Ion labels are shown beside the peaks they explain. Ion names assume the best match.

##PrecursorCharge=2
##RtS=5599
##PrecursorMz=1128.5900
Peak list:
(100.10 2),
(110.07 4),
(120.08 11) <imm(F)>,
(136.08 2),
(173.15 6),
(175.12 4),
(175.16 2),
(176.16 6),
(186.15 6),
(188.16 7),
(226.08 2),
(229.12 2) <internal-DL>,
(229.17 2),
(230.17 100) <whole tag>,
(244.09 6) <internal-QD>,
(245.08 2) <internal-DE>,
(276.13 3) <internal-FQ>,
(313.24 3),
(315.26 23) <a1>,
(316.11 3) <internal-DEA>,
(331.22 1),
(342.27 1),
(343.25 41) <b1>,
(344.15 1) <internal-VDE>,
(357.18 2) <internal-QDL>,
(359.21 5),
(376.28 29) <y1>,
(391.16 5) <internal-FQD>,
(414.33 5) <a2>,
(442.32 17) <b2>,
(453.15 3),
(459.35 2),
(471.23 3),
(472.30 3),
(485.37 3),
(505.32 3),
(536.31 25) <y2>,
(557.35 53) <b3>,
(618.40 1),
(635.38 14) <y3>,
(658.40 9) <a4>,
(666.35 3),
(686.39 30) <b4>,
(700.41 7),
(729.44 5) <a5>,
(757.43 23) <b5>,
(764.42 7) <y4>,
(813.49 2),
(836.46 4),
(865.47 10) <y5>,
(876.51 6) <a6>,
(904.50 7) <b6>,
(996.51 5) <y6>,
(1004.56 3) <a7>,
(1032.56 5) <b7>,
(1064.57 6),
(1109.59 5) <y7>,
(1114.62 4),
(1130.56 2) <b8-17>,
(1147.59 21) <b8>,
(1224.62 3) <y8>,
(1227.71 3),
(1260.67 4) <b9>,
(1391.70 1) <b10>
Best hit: (tmt)-LVDEAFQDLMTEVC(cam)K(tmt) 0.99
Modified residues: a TMT 6/10/11-plex tag on the N-terminus, carbamidomethylation on C14 and a TMT 6/10/11-plex tag on K15; Formula: C93[13C]8H164N20[15N]2O31S2; Calculated monoisotopic mass: 2255.1583 Da; Precursor error: +3.1 ppm; Explained intensity: 83%; Backbone bonds with an ion: 14 of 14; Organism: Mus musculus; Observed mass: 2255.165 Da; Order not shown by the fragments: none

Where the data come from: The sample was taken from Mus musculus. Sample conditions: material: skeletal muscle. Peptides were produced with trypsin as the protease. Instrument = Q Exactive HF.